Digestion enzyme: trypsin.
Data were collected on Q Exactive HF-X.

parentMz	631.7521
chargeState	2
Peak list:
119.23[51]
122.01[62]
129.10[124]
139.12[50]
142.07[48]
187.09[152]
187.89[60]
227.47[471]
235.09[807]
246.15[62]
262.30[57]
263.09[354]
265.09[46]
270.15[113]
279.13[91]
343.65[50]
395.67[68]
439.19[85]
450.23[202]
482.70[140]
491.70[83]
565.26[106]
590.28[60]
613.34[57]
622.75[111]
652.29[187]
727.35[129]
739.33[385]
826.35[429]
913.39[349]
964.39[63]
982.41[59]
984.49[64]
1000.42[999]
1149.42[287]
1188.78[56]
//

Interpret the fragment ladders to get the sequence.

A precursor at m/z 631.7521 with charge 2+ means a neutral mass of 1261.490 Da.

y series, C-terminal end first, starting from the mass of water plus a proton (19.018):
y? 450.23: +431.21 = a gap (residues unknown)
y? 565.26: +115.03 = D
y? 652.29: +87.03 = S
y? 739.33: +87.04 = S
y? 826.35: +87.02 = S
y? 913.39: +87.04 = S
y? 1000.42: +87.03 = S
y? 1149.42: +149.00 = C(+45.99)
From the last y ion to the intact peptide (MH+): 113.08 = L/I

Putting the steps together: LC[+45.9877]SSSSSD<431.21>. This is not a full sequence. Mass does not tell L from I, so L stands for either.

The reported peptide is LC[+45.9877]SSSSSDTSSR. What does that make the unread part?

431.21 = TSSR (calculated 431.213)
Total: 1261.491 Da calculated, 1261.490 Da from the precursor.

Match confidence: 0.99
Interpreted peaks:
| m/z | ion |
|---|---|
| 235.09 | a2 |
| 263.09 | b2 |
| 450.23 | y4 |
| 565.26 | y5 |
| 622.75 | prec-H2O++ |
| 652.29 | y6 |
| 739.33 | y7 |
| 826.35 | y8 |
| 913.39 | y9 |
| 982.41 | y10-H2O |
| 1000.42 | y10 |
| 1149.42 | y11 |